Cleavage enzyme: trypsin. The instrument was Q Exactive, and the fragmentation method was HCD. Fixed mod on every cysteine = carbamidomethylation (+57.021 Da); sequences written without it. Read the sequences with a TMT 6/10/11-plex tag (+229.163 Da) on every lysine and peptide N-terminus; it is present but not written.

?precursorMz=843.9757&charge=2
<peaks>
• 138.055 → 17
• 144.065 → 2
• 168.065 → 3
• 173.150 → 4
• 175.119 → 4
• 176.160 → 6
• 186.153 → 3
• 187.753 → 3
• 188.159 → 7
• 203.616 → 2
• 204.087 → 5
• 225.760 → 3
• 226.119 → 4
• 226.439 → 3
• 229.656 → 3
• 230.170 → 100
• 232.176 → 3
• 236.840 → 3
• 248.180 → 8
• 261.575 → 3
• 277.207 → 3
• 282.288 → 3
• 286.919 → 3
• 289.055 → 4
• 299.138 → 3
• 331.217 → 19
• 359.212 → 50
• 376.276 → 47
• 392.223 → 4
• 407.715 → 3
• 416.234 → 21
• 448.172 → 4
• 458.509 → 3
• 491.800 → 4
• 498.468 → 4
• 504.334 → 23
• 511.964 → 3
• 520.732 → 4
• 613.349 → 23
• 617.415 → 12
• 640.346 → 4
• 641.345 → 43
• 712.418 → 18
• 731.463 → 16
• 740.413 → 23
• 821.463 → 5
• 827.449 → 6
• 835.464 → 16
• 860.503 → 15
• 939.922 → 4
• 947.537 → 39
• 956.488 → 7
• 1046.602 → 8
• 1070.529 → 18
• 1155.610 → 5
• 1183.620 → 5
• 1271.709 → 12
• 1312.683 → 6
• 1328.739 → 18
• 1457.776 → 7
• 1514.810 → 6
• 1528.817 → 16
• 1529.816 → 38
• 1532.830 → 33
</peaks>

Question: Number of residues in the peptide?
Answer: Length: 11 residues.

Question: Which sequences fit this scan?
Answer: EGPQVSENLQK (99%)

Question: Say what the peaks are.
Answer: 376.276 y1; 504.334 y2; 617.415 y3; 731.463 y4; 860.503 y5; 947.537 y6; 1046.602 y7; 1271.709 y9; 1328.739 y10; 359.212 b1; 416.234 b2; 641.345 b4; 740.413 b5; 827.449 b6; 956.488 b7; 1070.529 b8; 1183.620 b9; 331.217 a1; 613.349 a4; 712.418 a5; 835.464 precursor-NH3++; 226.119 internal-PQ; 230.170 intact tag